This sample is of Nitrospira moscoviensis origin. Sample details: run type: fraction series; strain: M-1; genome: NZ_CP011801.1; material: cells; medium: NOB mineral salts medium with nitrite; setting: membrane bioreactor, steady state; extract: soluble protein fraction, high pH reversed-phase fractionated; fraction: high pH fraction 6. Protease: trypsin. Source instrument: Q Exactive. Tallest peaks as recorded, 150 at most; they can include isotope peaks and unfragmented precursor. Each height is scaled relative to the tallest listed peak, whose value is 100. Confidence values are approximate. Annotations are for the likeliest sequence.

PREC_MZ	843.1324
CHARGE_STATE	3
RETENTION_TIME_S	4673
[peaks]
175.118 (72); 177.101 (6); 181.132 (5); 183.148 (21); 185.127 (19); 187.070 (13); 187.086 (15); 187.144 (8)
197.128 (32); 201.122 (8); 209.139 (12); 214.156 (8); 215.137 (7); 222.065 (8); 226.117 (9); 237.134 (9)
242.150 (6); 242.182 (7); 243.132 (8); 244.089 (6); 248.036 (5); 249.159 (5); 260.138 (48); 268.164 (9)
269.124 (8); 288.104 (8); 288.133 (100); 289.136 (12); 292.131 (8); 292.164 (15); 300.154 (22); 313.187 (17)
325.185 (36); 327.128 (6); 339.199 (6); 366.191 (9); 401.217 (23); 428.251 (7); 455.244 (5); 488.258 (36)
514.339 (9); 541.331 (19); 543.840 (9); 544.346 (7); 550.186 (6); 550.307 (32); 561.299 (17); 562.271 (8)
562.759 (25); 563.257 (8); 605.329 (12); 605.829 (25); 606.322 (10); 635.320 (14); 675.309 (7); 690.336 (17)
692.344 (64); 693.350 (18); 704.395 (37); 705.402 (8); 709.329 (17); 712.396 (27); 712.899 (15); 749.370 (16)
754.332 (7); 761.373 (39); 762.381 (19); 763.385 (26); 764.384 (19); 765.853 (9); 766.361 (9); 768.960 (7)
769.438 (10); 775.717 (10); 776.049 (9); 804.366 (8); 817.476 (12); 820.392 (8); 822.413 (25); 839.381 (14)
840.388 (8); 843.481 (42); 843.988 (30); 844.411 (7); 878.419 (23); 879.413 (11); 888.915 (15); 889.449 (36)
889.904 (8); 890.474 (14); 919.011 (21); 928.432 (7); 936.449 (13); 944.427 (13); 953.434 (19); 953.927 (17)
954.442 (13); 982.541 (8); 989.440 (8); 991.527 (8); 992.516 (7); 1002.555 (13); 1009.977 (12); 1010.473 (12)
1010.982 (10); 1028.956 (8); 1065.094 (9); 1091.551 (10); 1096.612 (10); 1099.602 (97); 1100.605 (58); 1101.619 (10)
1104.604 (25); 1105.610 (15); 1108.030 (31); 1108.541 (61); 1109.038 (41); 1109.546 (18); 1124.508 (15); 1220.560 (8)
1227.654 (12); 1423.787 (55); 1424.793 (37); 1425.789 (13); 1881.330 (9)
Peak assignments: 175.12 (y1 +R), 561.30 (y5), 690.34 (y6 +E), 761.37 (y7 +A), 1002.56 (y9 +LK), 1099.60 (y10 +P), 550.31 (y10++), 1227.65 (y11 +Q), 1423.79 (y13 +PV), 712.40 (y13++), 288.13 (b2 +TW), 401.22 (b3 +I), 991.53 (b8), 1104.60 (b9 +L), 605.33 (y11-H2O++), 605.83 (y11-NH3++), 366.19 (b6-H2O++), 260.14 (a2), 300.15 (internal GEL), 325.19 (internal PVQ), 339.20 (internal QPL), 428.25 (internal KGEL), 289.14 (b2 13C), 712.90 (y13++ 13C), 762.38 (y7 13C), 1100.61 (y10 13C), 1105.61 (b9 13C), 1424.79 (y13 13C), 1425.79 (y13 13C2)
Rank 1: TWIYKGELLPVQPLKAESALDR
ID confidence: 0.99
Mods: none
Molecular formula: C117H187N29O33
Mass error: -3.7 ppm
Protein: Small ribosomal subunit protein uS3 (rpsC, A0A0K2G9M2)
Location: 199-220
Precursor neutral mass: 2526.375 Da